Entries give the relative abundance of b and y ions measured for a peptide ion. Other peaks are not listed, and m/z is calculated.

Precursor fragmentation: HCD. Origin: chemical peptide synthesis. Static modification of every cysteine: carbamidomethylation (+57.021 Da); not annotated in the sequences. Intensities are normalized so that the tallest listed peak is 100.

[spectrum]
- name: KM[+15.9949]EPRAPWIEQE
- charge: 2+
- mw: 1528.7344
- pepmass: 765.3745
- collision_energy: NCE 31
Ion m/z	relative abundance	Ion
148.060	18.5	y1
276.119	40.7	y2
405.162	25.9	y3
506.755	29.6	b8²⁺
563.297	44.4	b9²⁺
627.819	59.3	b10²⁺
658.334	11.1	b5
691.848	66.7	b11²⁺
729.371	14.8	b6
801.378	11.1	y6
1012.503	29.6	b8
1125.569	100.0	y9
1254.611	66.7	y10
1401.647	11.1	y11

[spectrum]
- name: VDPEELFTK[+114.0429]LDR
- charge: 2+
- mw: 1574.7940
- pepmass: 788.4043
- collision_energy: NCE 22
Ion m/z	relative abundance	Ion
175.119	1.0	y1
215.103	3.0	b2
290.146	2.0	y2
403.230	3.0	y3
441.198	1.0	b4
570.241	4.0	b5
645.368	3.0	y4
681.357	100.0	y10²⁺
683.325	6.0	b6
738.870	8.0	y11²⁺
746.416	7.0	y5
830.393	4.0	b7
893.484	10.0	y6
931.441	1.0	b8
1006.568	6.0	y7
1135.611	5.0	y8
1173.579	1.0	b9
1286.663	1.0	b10
1361.706	3.0	y10

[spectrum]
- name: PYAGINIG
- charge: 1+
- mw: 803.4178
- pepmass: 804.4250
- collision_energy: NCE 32
Ion m/z	relative abundance	Ion
261.123	46.0	b2
332.160	46.0	b3
389.182	100.0	b4
502.266	28.0	b5
616.309	37.0	b6
729.393	22.0	b7

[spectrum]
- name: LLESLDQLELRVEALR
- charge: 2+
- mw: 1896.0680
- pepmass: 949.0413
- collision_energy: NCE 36
Ion m/z	relative abundance	Ion
175.119	42.5	y1
227.175	27.5	b2
288.203	2.5	y2
356.218	7.5	b3
359.240	25.0	y3
443.250	7.5	b4
488.283	7.5	y4
549.835	5.0	y9²⁺
587.351	12.5	y5
613.864	100.0	y10²⁺
671.378	7.5	y11²⁺
727.920	2.5	y12²⁺
771.436	25.0	y13²⁺
799.420	2.5	b7
835.957	5.0	y14²⁺
856.536	7.5	y7
892.499	5.0	y15²⁺
1538.842	5.0	b13

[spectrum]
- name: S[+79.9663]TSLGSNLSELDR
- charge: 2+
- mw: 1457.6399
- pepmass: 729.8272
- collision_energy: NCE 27
Ion m/z	relative abundance	Ion
175.119	6.0	y1
269.053	14.0	b2
290.146	6.0	y2
356.085	11.0	b3
403.230	8.0	y3
469.169	2.0	b4
532.273	7.0	y4
552.288	4.0	y10²⁺
595.804	5.0	y11²⁺
619.305	30.0	y5
732.389	12.0	y6
840.350	2.0	b8
846.432	16.0	y7
933.464	22.0	y8
990.485	100.0	y9
1103.569	24.0	y10
1190.601	6.0	y11

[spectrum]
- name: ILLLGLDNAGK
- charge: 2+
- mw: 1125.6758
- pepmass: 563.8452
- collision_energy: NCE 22
Ion m/z	relative abundance	Ion
204.134	2.0	y2
227.175	82.0	b2
340.259	60.0	b3
389.214	2.0	y4
394.219	2.0	y8²⁺
450.761	28.0	y9²⁺
453.344	18.0	b4
504.241	9.0	y5
507.303	6.0	y10²⁺
510.365	6.0	b5
617.325	11.0	y6
674.347	100.0	y7
787.431	62.0	y8
900.515	87.0	y9
923.556	1.0	b9
1013.599	8.0	y10

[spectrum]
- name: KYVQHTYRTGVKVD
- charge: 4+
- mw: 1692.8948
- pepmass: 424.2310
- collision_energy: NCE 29
Ion m/z	relative abundance	Ion
134.045	26.8	y1
233.113	14.6	y2
328.679	9.8	b5²⁺
361.208	7.3	y3
391.234	9.8	b3
392.544	14.6	y10³⁺
435.230	4.9	y11³⁺
468.253	21.9	y12³⁺
469.259	21.9	y8²⁺
519.783	48.8	y9²⁺
520.960	4.9	b13³⁺
522.607	100.0	y13³⁺
588.312	36.6	y10²⁺
589.309	7.3	b9²⁺
618.346	2.4	y6
652.341	21.9	y11²⁺
667.354	21.9	b11²⁺
701.875	7.3	y12²⁺
731.402	7.3	b12²⁺
1038.558	2.4	y9

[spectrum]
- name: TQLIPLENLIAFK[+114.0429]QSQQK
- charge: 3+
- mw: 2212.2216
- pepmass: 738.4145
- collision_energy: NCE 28
Ion m/z	relative abundance	Ion
147.113	1.0	y1
202.119	1.0	y3²⁺
230.114	39.0	b2
275.171	2.0	y2
343.198	46.0	b3
403.230	1.0	y3
456.282	10.0	b4
490.262	4.0	y4
504.267	1.0	y7²⁺
539.786	2.0	y8²⁺
618.321	5.0	y5
709.891	1.0	y11²⁺
774.412	3.0	y12²⁺
830.954	2.0	y13²⁺
860.458	6.0	y6
879.481	100.0	y14²⁺
909.504	2.0	b8
936.023	21.0	y15²⁺
992.565	10.0	y16²⁺
1007.527	9.0	y7
1022.588	1.0	b9
1078.564	17.0	y8
1191.648	8.0	y9
1304.732	1.0	y10
1418.775	2.0	y11

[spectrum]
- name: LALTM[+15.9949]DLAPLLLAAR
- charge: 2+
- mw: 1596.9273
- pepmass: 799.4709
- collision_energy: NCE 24
Ion m/z	relative abundance	Ion
175.119	3.0	y1
185.128	9.0	b2
246.156	6.0	y2
298.213	8.0	b3
317.193	15.0	y3
399.260	11.0	b4
430.277	12.0	y4
543.361	5.0	y5
546.296	6.0	b5
600.344	5.0	y11²⁺
650.868	31.0	y12²⁺
656.445	1.0	y6
661.323	20.0	b6
707.410	23.0	y13²⁺
742.929	4.0	y14²⁺
753.498	100.0	y7
774.407	12.0	b7
824.535	62.0	y8
845.444	19.0	b8
937.619	17.0	y9
1052.646	28.0	y10
1055.581	3.0	b10
1168.665	4.0	b11
1199.682	22.0	y11
1281.749	2.0	b12
1300.729	13.0	y12
1352.786	1.0	b13
1413.813	1.0	y13